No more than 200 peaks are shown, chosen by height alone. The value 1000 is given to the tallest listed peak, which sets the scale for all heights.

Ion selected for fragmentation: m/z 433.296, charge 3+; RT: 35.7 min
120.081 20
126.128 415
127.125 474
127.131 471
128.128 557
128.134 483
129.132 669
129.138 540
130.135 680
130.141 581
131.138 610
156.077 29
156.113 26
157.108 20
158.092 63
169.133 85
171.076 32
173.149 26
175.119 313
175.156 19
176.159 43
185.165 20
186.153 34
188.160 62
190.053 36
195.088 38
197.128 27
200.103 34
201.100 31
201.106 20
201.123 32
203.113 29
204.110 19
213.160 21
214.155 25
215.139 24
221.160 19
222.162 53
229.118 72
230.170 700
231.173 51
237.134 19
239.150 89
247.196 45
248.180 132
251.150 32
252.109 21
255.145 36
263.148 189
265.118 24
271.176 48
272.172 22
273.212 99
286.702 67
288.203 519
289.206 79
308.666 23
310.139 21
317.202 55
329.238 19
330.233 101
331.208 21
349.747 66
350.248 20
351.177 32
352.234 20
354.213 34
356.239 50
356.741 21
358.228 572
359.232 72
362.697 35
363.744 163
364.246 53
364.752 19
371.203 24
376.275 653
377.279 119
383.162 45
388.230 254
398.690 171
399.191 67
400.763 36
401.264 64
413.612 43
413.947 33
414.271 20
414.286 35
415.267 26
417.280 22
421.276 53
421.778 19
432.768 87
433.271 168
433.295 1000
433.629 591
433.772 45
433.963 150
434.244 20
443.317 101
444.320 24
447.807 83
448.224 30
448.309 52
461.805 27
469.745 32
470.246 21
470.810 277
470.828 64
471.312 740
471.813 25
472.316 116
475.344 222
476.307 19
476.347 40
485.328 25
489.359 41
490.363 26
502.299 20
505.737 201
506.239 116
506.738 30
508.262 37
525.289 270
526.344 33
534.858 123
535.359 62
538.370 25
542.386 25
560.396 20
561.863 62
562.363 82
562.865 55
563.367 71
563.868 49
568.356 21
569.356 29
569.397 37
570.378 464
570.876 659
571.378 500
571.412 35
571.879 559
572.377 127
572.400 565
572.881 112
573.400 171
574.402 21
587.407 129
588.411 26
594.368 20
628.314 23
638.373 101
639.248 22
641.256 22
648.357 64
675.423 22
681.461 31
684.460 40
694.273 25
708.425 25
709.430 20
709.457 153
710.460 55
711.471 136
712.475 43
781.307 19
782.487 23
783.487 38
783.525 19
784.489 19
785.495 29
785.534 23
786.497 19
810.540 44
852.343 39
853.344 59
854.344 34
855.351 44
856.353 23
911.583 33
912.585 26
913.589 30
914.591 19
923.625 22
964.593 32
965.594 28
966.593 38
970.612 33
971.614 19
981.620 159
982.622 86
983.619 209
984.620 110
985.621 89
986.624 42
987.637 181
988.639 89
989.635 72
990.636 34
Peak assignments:
376.275 y_1
475.344 y_2
572.400 y_3
286.702 y_3^2
364.752 y_4^2
414.286 y_5^2
470.828 y_6^2
358.228 b_1
471.312 b_2
570.378 b_3
363.744 b_4^2
461.805 b_6^2
711.471 y_4-17
356.239 y_4-17^2
810.540 y_5-17
923.625 y_6-17
709.457 b_4-17
330.233 a_1
443.317 a_2
542.386 a_3
433.295 prec^3
230.170 intact tag
126.128 tag reporter
127.125 tag reporter
127.131 tag reporter
128.128 tag reporter
128.134 tag reporter
129.132 tag reporter
129.138 tag reporter
130.135 tag reporter
130.141 tag reporter
131.138 tag reporter
231.173 intact tag M+1
356.741 y_4-17^2 M+1
359.232 b_1 M+1
364.246 b_4^2 M+1
377.279 y_1 M+1
433.629 prec^3 M+1
433.963 prec^3 M+2
444.320 a_2 M+1
472.316 b_2 M+1
476.347 y_2 M+1
573.400 y_3 M+1
574.402 y_3 M+2
710.460 b_4-17 M+1
712.475 y_4-17 M+1
Best candidate: [TMT6plex]-QIVRPVK[TMT6plex], 0.99
Calculated mass: 1296.8647 Da | From protein: Probable malonyl-CoA-acyl carrier protein transacylase, mitochondrial (beg, Q8T3L6) | Residues: 324-330 | Protein's organism: Drosophila melanogaster

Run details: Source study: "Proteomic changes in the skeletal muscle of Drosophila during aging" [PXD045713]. organism=Drosophila melanogaster. The sample: run type: fraction series; strain: w1118; material: thorax (skeletal muscle), male; mixed conditions: age 1 week and 8 weeks; fraction: 6. Enzymatic digestion was performed using trypsin. Note that the data were acquired on Orbitrap Fusion with HCD fragmentation.